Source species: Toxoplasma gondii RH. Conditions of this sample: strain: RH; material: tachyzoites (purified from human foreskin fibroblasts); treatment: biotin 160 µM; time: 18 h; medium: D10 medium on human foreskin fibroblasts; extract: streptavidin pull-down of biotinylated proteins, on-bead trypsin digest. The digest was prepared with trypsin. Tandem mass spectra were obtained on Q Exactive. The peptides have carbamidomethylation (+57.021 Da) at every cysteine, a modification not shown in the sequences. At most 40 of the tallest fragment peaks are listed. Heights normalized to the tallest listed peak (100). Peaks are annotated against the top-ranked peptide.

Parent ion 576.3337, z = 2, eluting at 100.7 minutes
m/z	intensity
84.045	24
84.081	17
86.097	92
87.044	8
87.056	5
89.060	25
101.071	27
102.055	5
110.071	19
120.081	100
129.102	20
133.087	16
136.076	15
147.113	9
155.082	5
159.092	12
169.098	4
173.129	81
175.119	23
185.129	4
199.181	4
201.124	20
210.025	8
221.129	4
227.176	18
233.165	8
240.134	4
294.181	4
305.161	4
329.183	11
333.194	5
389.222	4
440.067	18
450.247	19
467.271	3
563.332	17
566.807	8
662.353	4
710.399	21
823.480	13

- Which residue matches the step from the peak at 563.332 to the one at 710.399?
  Taking the difference yields 147.067, in agreement with phenylalanine (F), residue mass 147.068.

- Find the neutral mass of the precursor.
  From (m/z − 1.00728) × 2 we get 1150.653 Da.

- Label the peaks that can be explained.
  120.081 -> Imm-F | 86.097 -> Imm-L/I | 173.129 -> a2 | 101.071 -> Imm-Q | 84.045 -> Imm-Q-NH3 | 175.119 -> y1 | 710.399 -> y6 | 201.124 -> b2 | 450.247 -> y4 | 563.332 -> y5 | 823.480 -> y7 | 329.183 -> b3 | 389.222 -> internal QLF | 305.161 -> y2-NH3

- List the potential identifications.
  SLQLFLGAFR
Match confidence: secure
Could also be: none close

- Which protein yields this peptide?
  Noc2p family protein (BN1205_074070, B9QB60), residues 279 to 288.

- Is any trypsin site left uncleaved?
  It has none.

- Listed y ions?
  y1, y4, y5, y6 and y7.